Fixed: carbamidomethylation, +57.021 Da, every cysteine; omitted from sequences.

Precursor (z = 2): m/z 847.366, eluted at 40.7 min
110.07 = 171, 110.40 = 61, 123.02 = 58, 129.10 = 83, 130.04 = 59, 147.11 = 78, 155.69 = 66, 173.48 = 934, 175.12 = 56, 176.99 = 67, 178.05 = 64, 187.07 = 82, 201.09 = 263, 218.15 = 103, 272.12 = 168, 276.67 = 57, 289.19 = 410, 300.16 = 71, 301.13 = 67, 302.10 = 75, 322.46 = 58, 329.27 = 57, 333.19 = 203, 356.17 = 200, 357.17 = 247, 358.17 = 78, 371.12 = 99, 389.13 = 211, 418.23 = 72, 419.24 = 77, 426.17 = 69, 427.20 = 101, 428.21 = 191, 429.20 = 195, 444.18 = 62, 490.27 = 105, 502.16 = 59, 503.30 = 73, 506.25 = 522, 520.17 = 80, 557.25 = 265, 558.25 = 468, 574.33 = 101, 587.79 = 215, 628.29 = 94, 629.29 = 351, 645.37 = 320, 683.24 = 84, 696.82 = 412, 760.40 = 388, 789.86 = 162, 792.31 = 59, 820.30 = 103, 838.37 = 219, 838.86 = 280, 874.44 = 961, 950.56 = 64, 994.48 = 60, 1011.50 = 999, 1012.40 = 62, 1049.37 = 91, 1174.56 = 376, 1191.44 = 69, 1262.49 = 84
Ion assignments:
ion	m/z
imm H	110.07
y1	175.12
b2	187.07
internal YH	301.13
b3	302.10
y3	333.19
b4-H2O	371.12
b4	389.13
b5-H2O	502.16
y5	503.30
y10++	506.25
b5	520.17
y6	574.33
y11++	587.79
y7	645.37
b6	683.24
y13++	696.82
y8	760.40
y15++	789.86
a7	792.31
b7	820.30
precursor-H2O++	838.37
precursor-NH3++	838.86
y9	874.44
y10-NH3	994.48
y10	1011.50
b9	1049.37
y11	1174.56
b11	1191.44
b12	1262.49
Interpretation: DADSMYHNDAAAVSAR, firm
Formula: C68H104N22O27S
Monoisotopic mass: 1692.7162 Da
Protein's organism: Nitratidesulfovibrio vulgaris
Order not shown by the fragments: S14-A15

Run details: The sample is from Nitratidesulfovibrio vulgaris str. Hildenborough. Sample details: strain: Hildenborough DSM 644; material: whole cell pellet; treatment: no sulfamethoxazole; dose: 0 µM; medium: hydrogen, acetate, sulfate; time: day 31, late stationary phase; extract: tryptic digest of crude extract. Digestion protease: trypsin. Note that the data were acquired on Orbitrap Fusion with HCD fragmentation.